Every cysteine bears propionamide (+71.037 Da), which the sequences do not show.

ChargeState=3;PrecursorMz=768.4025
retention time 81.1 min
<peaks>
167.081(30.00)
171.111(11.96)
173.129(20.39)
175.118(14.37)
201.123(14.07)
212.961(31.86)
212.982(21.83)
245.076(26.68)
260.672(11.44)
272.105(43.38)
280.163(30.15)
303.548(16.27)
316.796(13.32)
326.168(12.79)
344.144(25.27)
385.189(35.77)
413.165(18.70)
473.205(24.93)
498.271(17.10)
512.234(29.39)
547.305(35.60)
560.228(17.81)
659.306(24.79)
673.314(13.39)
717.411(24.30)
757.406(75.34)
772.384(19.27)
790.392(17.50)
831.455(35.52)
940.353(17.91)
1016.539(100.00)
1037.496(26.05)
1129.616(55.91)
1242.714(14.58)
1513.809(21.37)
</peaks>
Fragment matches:
y3²⁺ +VVK: 173.13
y5 +SD: 547.31
y7 +GI: 717.41
y8 +N: 831.46
y10 +GQ: 1016.54
y11 +L: 1129.62
y12 +I: 1242.71
y14 +PC: 1513.81
y14²⁺: 757.41
b2 +ED: 245.08
b3 +V: 344.14
b7: 790.39
b4-H2O: 473.21
b6-H2O: 673.31
b7-H2O: 772.38
int. LG: 171.11
int. LS: 201.12
int. PC: 272.11
int. PCI: 385.19
int. PCIL: 498.27
Best match: EDVFLSVPCILGQNGISDVVK 99%
Formula: C102H167N25O33S | Error: -1.0 ppm | Matched intensity: 67% | Bond coverage: 10 of 20 | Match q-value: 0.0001 | Order not shown by the fragments: E1-D2, F4-V7, P8-C9, G12-Q13, G15-I16, S17-D18, V19-K21

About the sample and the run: Sample: Bos taurus. Recorded for this sample: strain: German Holstein; material: kidney cortex and medulla; medium: total mixed ration, 15% crude protein. The peptides result from digestion with trypsin. The peptides were measured on Q Exactive HF.